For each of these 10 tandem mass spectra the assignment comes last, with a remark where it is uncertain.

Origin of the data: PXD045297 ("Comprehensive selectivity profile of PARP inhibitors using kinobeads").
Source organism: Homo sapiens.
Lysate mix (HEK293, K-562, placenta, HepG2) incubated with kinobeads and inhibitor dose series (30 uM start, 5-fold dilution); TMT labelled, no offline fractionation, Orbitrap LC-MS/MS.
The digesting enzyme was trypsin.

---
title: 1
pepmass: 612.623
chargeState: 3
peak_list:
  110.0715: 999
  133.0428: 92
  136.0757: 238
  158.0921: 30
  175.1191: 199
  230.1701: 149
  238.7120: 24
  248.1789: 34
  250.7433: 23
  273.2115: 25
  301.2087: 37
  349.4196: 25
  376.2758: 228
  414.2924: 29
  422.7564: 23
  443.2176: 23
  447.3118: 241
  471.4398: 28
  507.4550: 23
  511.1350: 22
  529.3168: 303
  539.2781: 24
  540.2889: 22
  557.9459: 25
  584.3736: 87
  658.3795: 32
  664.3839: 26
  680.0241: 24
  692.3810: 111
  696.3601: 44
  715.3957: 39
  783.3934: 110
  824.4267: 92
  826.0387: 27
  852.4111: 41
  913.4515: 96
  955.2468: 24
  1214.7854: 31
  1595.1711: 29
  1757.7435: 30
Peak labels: 110.07 -> immonium H, 133.04 -> immonium C(cam), 136.08 -> immonium Y, 158.09 -> y1-NH3, 175.12 -> y1, 230.17 -> cleaved tag, 273.21 -> a1, 301.21 -> b1, 414.29 -> b2, 443.22 -> y3, 529.32 -> b3, 539.28 -> y4-NH3, 664.38 -> a4, 692.38 -> b4, 696.36 -> y6-CH4SO, 783.39 -> y7-CH4SO, 852.41 -> b5
Sequences that fit:
* (+229.16)-ALDYC(+57.02)HSM(+15.99)GIMHR - 98%
Modified residues: a TMT 6/10/11-plex tag on the N-terminus, carbamidomethylation on C5 and oxidation on M8; Molecular formula: C74[13C]4H123N22[15N]O22S3

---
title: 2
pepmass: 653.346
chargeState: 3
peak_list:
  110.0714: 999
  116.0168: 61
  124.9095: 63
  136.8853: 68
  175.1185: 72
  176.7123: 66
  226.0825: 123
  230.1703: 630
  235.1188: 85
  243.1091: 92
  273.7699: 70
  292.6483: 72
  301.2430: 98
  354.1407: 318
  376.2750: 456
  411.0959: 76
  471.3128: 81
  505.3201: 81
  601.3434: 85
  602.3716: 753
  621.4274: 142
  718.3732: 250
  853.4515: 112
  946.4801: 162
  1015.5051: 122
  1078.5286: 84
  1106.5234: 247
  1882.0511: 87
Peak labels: 110.07 -> immonium H, 230.17 -> cleaved tag, 235.12 -> internal HP, 376.28 -> y1, 471.31 -> b3, 505.32 -> y2, 602.37 -> y3, 718.37 -> b5, 946.48 -> b7, 1078.53 -> a8, 1106.52 -> b8
Sequences that fit:
* (+229.16)-LGAC(+57.02)SLDC(+57.02)LHPEK(+229.16) - 99%
Modified residues: a TMT 6/10/11-plex tag on the N-terminus, carbamidomethylation on C4, carbamidomethylation on C8 and a TMT 6/10/11-plex tag on K13; Molecular formula: C78[13C]8H142N20[15N]2O25S2; Protein's organism: Homo sapiens

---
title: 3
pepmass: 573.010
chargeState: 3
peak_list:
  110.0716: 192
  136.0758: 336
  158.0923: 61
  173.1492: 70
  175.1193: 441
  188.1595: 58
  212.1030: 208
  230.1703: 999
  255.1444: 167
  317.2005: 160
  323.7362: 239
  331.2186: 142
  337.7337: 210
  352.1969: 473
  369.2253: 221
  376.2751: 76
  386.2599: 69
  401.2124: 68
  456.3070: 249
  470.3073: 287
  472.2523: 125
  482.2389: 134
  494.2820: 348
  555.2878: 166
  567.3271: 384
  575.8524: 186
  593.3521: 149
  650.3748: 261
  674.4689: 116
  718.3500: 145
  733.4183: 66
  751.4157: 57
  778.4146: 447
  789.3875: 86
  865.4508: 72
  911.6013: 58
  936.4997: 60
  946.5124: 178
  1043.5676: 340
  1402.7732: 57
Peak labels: 158.09 -> y1-NH3, 175.12 -> y1, 212.10 -> internal PN, 230.17 -> cleaved tag, 255.14 -> y2-NH3, 317.20 -> b1, 337.73 -> b2 2+, 352.20 -> y3-NH3, 369.23 -> y3, 386.26 -> b3 2+, 470.31 -> b5 2+, 567.33 -> y5, 575.85 -> b7 2+, 674.47 -> b2, 778.41 -> y7, 946.51 -> y9, 1043.57 -> y10
Sequences that fit:
* (+229.16)-SK(+229.16)PPAPNPTPPR - 99%
Modified residues: a TMT 6/10/11-plex tag on the N-terminus and a TMT 6/10/11-plex tag on K2; Molecular formula: C72[13C]8H131N19[15N]2O20; Protein's organism: Homo sapiens

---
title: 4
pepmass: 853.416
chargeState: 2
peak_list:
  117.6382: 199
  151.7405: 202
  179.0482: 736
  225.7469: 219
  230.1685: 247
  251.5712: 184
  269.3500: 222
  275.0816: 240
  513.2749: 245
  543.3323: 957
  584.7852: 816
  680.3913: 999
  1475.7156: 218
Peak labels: 179.05 -> y1, 230.17 -> cleaved tag, 275.08 -> internal C(+57.02)GG, 543.33 -> b3, 584.79 -> b9 2+, 680.39 -> b4
Sequences that fit:
* (+229.16)-ALEHC(+57.02)GGVDFLVC(+57.02) - 90%
Modified residues: a TMT 6/10/11-plex tag on the N-terminus, carbamidomethylation on C5 and carbamidomethylation on C13; Molecular formula: C71[13C]4H117N18[15N]O22S2; Protein's organism: Homo sapiens

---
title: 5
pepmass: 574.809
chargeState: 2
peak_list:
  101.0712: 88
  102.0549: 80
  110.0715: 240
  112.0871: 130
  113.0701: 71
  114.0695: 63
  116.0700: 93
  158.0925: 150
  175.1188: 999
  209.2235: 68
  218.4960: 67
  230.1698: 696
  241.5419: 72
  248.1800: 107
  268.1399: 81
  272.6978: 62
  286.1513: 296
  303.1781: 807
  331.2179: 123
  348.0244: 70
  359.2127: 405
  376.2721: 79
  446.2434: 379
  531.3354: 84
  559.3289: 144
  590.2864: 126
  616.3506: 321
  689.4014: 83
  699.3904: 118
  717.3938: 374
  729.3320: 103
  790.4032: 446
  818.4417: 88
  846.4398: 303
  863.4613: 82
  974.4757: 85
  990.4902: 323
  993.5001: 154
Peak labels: 101.07 -> immonium Q, 102.05 -> immonium E, 112.09 -> immonium R-NH3, 158.09 -> y1-NH3, 175.12 -> y1, 230.17 -> cleaved tag, 286.15 -> y2-NH3, 303.18 -> y2, 331.22 -> a1, 359.21 -> b1, 446.24 -> b2, 531.34 -> a3, 559.33 -> b3, 590.29 -> y5, 616.35 -> b4, 689.40 -> a5, 699.39 -> b5-H2O, 717.39 -> b5, 790.40 -> y7, 818.44 -> a6, 846.44 -> b6
Sequences that fit:
* (+229.16)-ESLGTEQR - 99%
Modified residues: a TMT 6/10/11-plex tag on the N-terminus; Molecular formula: C44[13C]4H82N13[15N]O18; Protein's organism: Homo sapiens

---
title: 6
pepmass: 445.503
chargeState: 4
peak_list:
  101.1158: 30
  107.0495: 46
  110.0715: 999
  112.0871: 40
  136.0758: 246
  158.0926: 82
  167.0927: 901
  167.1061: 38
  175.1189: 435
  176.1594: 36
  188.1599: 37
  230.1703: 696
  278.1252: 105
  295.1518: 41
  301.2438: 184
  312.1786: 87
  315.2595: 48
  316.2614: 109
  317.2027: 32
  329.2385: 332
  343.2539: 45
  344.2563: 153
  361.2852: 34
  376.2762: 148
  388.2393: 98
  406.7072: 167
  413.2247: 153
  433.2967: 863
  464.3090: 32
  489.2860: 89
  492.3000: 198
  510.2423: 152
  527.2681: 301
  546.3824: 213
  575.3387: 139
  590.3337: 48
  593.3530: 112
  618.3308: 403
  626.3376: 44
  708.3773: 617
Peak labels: 110.07 -> immonium H, 230.17 -> cleaved tag, 317.20 -> b1, 376.28 -> y1, 388.24 -> b2, 406.71 -> b5 2+, 433.30 -> y2, 489.29 -> b3, 546.38 -> y3, 590.33 -> a4, 618.33 -> b4
Sequences that fit:
* (+229.16)-SATEH(+57.02)VQGHLGK(+229.16) - 80%
* (+229.16)-SATEHVQGH(+57.02)LGK(+229.16) - 10%
Localization is not certain.
Protein's organism: Homo sapiens

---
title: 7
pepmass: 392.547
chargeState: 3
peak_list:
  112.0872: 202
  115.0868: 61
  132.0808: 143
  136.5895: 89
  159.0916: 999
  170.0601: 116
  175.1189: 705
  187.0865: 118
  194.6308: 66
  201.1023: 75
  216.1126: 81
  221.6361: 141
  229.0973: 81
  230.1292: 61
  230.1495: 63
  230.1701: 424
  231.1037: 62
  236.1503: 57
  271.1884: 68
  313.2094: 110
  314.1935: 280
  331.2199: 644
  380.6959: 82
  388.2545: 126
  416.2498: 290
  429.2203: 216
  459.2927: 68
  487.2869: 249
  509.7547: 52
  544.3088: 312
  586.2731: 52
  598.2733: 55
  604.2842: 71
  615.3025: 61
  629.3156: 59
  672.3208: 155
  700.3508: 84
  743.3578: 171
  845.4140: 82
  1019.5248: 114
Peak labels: 112.09 -> immonium R-NH3, 159.09 -> immonium W, 175.12 -> y1, 230.17 -> cleaved tag, 313.21 -> y2-H2O, 314.19 -> y2-NH3, 331.22 -> y2, 380.70 -> y6 2+, 388.25 -> a1, 416.25 -> b1, 429.22 -> y3-NH3, 459.29 -> a2, 487.29 -> b2, 544.31 -> b3, 615.30 -> y4-NH3, 672.32 -> y5-NH3, 743.36 -> y6-NH3, 845.41 -> b5
Sequences that fit:
* (+229.16)-WAGWDRR - 98%
Modified residues: a TMT 6/10/11-plex tag on the N-terminus; Molecular formula: C51[13C]4H79N16[15N]O12

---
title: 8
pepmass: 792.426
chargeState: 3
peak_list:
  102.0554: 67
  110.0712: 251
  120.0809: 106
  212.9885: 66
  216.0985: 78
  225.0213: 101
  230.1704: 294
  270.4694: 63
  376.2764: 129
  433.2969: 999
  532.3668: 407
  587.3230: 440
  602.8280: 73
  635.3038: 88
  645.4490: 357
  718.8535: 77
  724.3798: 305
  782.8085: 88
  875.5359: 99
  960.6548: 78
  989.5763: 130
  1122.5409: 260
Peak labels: 102.06 -> immonium E, 110.07 -> immonium H, 120.08 -> immonium F, 216.10 -> internal NT, 230.17 -> cleaved tag, 376.28 -> y1, 433.30 -> y2, 532.37 -> y3, 587.32 -> b3, 635.30 -> b10-H2O 2+, 645.45 -> y4, 724.38 -> b4, 875.54 -> y6, 989.58 -> y7, 1122.54 -> b9-H2O
Sequences that fit:
* (+229.16)-IEDHSGNGTFVNTELVGK(+229.16) - 90%
Modified residues: a TMT 6/10/11-plex tag on the N-terminus and a TMT 6/10/11-plex tag on K18; Molecular formula: C98[13C]8H169N25[15N]2O34; Protein's organism: Homo sapiens

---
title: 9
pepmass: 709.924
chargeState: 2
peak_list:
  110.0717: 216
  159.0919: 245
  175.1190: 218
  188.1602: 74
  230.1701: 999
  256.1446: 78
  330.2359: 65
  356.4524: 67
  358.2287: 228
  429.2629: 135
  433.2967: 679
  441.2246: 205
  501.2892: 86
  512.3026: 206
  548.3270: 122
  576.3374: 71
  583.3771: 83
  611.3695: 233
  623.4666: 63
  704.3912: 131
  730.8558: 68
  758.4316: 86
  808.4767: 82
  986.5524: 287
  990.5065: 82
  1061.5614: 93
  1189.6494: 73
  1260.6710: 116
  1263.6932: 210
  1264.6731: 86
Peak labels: 230.17 -> cleaved tag, 433.30 -> y2, 512.30 -> b3, 548.33 -> y3, 583.38 -> a4, 611.37 -> b4, 758.43 -> b5, 808.48 -> y5, 986.55 -> b7
Sequences that fit:
* (+229.16)-PANVFLDGK(+229.16) - 99%
Modified residues: a TMT 6/10/11-plex tag on the N-terminus and a TMT 6/10/11-plex tag on K9; Molecular formula: C60[13C]8H109N13[15N]2O17; Protein's organism: Homo sapiens

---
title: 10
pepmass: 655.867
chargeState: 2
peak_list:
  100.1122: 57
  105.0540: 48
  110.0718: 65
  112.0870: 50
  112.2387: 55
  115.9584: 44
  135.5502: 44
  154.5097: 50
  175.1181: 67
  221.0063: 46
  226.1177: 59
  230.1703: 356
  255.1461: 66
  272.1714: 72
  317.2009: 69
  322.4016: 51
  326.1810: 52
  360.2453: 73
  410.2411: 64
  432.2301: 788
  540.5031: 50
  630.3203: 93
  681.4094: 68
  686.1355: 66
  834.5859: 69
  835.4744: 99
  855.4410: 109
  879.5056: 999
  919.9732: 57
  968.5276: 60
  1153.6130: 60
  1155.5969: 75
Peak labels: 112.09 -> immonium R-NH3, 175.12 -> y1, 226.12 -> internal PGA, 230.17 -> cleaved tag, 255.15 -> y2-NH3, 272.17 -> y2, 317.20 -> b1, 326.18 -> y3-NH3, 410.24 -> internal PGALA, 432.23 -> b2, 630.32 -> b4, 681.41 -> y7, 855.44 -> b7, 879.51 -> y9, 968.53 -> b8
Sequences that fit:
* (+229.16)-SDPTPGALAPR - 99%
Modified residues: a TMT 6/10/11-plex tag on the N-terminus; Molecular formula: C54[13C]4H96N15[15N]O18; Protein's organism: Homo sapiens